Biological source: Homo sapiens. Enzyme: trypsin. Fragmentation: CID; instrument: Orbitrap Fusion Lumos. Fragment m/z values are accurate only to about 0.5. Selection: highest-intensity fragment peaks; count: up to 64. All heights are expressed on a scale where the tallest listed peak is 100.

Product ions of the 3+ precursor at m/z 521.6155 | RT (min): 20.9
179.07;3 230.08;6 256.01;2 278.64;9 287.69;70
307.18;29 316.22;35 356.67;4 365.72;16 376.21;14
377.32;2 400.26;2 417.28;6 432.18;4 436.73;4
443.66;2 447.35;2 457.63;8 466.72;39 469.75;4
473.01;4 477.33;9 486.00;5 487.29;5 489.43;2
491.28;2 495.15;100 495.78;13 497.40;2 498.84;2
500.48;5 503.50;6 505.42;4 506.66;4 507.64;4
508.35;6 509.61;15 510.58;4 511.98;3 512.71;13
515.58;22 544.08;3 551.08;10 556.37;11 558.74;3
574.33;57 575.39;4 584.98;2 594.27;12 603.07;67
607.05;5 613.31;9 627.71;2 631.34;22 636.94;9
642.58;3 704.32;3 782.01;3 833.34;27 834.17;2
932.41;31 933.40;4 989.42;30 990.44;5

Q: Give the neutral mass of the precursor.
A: 1561.825 Da, obtained as 3 × (m/z − 1.00728).

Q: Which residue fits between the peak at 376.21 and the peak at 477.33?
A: Observed 101.12, residue mass 101.05, matched to threonine (T).

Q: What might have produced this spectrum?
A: (tmt)-ESEEEVGPTK(tmt) (99%)

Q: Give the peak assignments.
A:
495.15  b7++ or y7++
287.69  y3++
603.07  y9++
574.33  y3
466.72  b6++
316.22  y4++
932.41  b6
989.42  b7
833.34  b5
515.58  prec-H2O+++
631.34  y4
365.72  y5++
376.21  y1
556.37  y3-H2O
613.31  y4-H2O
477.33  y2
417.28  b5++
990.44  b7 M+1
933.40  b6 M+1
704.32  b4
834.17  b5 M+1
377.32  y1 M+1

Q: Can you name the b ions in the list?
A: b4, b5, b6 and b7.

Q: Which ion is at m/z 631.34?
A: That peak, m/z 631.34, is y4: the last 4 residues (GPTK), charge 1+.

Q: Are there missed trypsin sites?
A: Zero missed sites.